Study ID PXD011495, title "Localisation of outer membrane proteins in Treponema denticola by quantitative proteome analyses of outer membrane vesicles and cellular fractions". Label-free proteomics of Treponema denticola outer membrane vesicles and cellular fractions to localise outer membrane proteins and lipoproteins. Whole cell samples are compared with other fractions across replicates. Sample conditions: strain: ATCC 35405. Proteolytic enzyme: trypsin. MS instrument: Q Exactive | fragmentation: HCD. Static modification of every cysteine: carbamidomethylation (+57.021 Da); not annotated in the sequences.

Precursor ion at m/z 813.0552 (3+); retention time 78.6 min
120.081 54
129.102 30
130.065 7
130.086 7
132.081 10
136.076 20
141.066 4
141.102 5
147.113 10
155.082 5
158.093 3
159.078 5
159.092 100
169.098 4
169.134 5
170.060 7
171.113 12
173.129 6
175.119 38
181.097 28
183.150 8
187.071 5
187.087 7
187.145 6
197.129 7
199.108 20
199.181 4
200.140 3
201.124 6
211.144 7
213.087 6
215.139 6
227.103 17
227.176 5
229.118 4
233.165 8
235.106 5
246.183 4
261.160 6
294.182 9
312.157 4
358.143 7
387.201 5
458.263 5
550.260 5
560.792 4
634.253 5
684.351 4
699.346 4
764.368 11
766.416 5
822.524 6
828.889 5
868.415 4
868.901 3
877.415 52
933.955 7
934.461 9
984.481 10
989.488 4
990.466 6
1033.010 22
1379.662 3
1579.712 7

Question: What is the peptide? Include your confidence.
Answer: GEWPTLPEMFEITAERYPDR
Confidence in the match: 0.99

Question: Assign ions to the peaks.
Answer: immonium F (120.08) | immonium Y (136.08) | y1-NH3 (158.09) | a2 (159.08) | immonium W (159.09) | PT-CO internal (171.11) | y1 (175.12) | PT-H2O internal (181.10) | LP-CO internal (183.15) | b2 (187.07) | TL-CO internal (187.15) | TL-H2O internal (197.13) | PT internal (199.11) | LP internal (211.14) | PD internal (213.09) | TL internal (215.14) | PE internal (227.10) | PEM internal (358.14) | y3 (387.20) | y4 (550.26) | y9 2+ (560.79) | PEMFE internal (634.25) | y12 2+ (764.37) | y13 2+ (828.89) | y14-H2O 2+ (868.42) | y14-NH3 2+ (868.90) | y14 2+ (877.42) | y15 2+ (933.96) | y15 2+ isotope (934.46) | y16 2+ (984.48) | y8-H2O (989.49) | y8-NH3 (990.47) | y17 2+ (1033.01) | y11-NH3 (1379.66)